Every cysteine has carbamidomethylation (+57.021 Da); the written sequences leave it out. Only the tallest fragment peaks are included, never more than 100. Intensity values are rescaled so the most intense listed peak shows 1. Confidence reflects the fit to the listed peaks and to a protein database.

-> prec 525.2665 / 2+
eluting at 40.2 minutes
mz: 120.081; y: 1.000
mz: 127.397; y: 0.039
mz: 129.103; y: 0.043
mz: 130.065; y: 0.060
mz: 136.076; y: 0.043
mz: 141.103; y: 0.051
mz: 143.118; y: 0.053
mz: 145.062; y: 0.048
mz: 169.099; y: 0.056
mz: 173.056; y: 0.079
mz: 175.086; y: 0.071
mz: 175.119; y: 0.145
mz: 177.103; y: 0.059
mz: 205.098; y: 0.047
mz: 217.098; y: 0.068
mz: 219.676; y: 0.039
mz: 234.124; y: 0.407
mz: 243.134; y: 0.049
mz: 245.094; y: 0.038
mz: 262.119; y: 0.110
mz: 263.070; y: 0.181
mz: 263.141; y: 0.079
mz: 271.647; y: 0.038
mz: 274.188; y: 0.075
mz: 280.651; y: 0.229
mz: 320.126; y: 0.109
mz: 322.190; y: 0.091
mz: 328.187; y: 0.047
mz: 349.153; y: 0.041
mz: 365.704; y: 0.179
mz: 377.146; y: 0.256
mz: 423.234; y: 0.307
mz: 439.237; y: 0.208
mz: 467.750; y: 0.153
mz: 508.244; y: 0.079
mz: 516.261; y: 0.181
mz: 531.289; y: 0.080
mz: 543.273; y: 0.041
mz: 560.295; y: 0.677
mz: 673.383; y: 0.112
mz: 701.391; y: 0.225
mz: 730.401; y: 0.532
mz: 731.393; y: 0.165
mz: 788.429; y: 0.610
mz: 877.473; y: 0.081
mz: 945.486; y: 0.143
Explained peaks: y1 175.119, y2 322.190, y3 423.234, y4 560.295, y4(2+) 280.651, y5 673.383, y6 730.401, y6(2+) 365.704, y7 877.473, y7(2+) 439.237, y8(2+) 467.750, b2 173.056, b3 320.126, b4 377.146, y4-NH3 543.273, y4-H2O(2+) 271.647, y5-H2O(2+) 328.187, a2 145.062, a4 349.153, precursor-H2O(2+) 516.261, int GF-CO 177.103, int GF 205.098, int GFG 262.119, imm(F) 120.081
Candidate peptides:
  DGFGIHTFR [0.90]
Mods: none
Chemical formula: C48H68N14O13
Theoretical neutral mass: 1048.5090 Da
Share of listed intensity explained: 64%
Bonds covered: 8 of 8
Protein: Catalase B (catB, Q877A8)
Residues: 243-251
Measured neutral mass: 1048.518 Da
Specificity: one end was not made by the enzyme

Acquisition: Species in the dataset: Lathyrus oleraceus and Aspergillus oryzae RIB40. The sample: material: aqueous extract of colonized pea; time: 7 days; medium: whole yellow pea (solid-state fermentation). The sample was digested using trypsin. For these measurements the instrument was Orbitrap Exploris 480.